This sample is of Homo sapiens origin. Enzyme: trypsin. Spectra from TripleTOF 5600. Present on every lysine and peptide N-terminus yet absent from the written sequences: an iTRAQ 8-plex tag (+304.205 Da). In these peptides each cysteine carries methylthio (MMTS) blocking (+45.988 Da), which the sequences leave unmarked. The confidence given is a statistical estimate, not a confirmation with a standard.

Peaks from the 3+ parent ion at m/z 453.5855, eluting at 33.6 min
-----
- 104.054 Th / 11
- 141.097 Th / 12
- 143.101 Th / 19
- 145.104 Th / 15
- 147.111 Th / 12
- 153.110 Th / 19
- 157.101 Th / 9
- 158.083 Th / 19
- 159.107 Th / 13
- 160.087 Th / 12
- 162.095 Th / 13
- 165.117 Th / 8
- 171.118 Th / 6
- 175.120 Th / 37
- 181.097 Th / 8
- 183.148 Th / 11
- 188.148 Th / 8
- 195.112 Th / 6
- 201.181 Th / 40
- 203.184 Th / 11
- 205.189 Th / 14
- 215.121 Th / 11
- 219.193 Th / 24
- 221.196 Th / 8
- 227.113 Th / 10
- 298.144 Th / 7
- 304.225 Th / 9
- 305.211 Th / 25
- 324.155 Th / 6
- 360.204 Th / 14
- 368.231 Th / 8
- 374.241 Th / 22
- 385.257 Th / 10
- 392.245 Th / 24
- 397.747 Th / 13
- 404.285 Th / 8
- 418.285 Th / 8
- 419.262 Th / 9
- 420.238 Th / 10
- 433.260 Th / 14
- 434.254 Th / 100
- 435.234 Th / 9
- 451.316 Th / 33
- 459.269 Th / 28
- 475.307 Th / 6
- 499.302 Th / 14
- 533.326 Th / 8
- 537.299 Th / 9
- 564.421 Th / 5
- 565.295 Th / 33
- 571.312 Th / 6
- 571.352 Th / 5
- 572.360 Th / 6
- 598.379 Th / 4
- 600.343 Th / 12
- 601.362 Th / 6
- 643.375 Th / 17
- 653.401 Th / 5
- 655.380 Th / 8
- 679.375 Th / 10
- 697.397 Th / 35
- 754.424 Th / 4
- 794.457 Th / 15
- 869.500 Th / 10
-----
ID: EMPPTNPIR
P(correct): 99%
Other contenders: n/a
Calculated monoisotopic mass: 1357.7331 Da
Protein's organism: Homo sapiens
Peak assignments: 104.054 immonium M, 175.120 y1, 305.211 intact tag, 368.231 y3-NH3, 385.257 y3, 434.254 b1, 499.302 y4, 537.299 a2, 565.295 b2, 600.343 y5, 679.375 y6-H2O, 697.397 y6, 794.457 y7